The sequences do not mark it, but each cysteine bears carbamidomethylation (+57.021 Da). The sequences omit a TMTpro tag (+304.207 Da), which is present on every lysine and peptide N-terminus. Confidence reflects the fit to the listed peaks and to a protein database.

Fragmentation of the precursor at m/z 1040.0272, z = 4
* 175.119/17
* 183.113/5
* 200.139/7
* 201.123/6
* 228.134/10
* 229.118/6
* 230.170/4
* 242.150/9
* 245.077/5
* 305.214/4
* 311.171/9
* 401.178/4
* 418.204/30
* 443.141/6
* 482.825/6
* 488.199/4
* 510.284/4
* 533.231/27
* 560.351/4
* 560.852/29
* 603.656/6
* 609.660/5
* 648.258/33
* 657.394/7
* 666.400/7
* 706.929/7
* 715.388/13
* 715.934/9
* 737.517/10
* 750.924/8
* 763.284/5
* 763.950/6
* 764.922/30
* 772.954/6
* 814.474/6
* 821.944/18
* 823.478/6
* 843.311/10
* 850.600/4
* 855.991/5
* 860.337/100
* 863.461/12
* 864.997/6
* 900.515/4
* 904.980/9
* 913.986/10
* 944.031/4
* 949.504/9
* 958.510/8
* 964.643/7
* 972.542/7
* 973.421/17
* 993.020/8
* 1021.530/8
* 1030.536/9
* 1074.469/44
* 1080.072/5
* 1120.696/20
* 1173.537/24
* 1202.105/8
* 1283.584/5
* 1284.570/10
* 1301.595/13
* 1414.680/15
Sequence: KINSS[+79.9663]PNVNTTASGVEDLNIIQVTIPDDDNER
Chance of being right: 75%
Could also be: KINS[+79.9663]SPNVNTTASGVEDLNIIQVTIPDDDNER (20%)
Source protein: General transcription factor II-I (GTF2I, P78347)
Peak labels (best match):
| m/z | ion |
|---|---|
| 175.119 | y1 |
| 183.113 | int VT-H2O |
| 200.139 | int IN-CO |
| 201.123 | int VT |
| 228.134 | int IN |
| 229.118 | int VE |
| 242.150 | int IQ |
| 245.077 | int ED |
| 305.214 | intact tag |
| 311.171 | int PNV |
| 401.178 | y3-NH3 |
| 418.204 | y3 |
| 443.141 | int PDDD |
| 482.825 | b3++ |
| 533.231 | y4 |
| 560.852 | b5-H3PO4++ |
| 648.258 | y5 |
| 666.400 | b7-H3PO4++ |
| 715.388 | b7++ |
| 715.934 | b8-H3PO4++ |
| 737.517 | b1 |
| 763.284 | y6 |
| 764.922 | b8++ |
| 772.954 | b9-H3PO4++ |
| 821.944 | b9++ |
| 823.478 | b10-H3PO4++ |
| 843.311 | y7-NH3 |
| 850.600 | b2 |
| 860.337 | y7 |
| 863.461 | b10-H2O++ |
| 913.986 | b11-H2O++ |
| 949.504 | b12-H2O++ |
| 958.510 | b12++ |
| 964.643 | b3 |
| 973.421 | y8 |
| 993.020 | b13-H2O++ |
| 1021.530 | b14-H2O++ |
| 1030.536 | b14++ |
| 1074.469 | y9 |
| 1080.072 | b15++ |
| 1120.696 | b5-H3PO4 |
| 1173.537 | y10 |
| 1202.105 | b17++ |
| 1283.584 | y11-H2O |
| 1284.570 | y11-NH3 |
| 1301.595 | y11 |
| 1414.680 | y12 |

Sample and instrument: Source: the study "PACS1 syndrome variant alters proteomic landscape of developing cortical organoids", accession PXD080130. Derived from Homo sapiens. The sample: material: cortical organoids. Digestion: trypsin. Acquired on Orbitrap Fusion Lumos with HCD.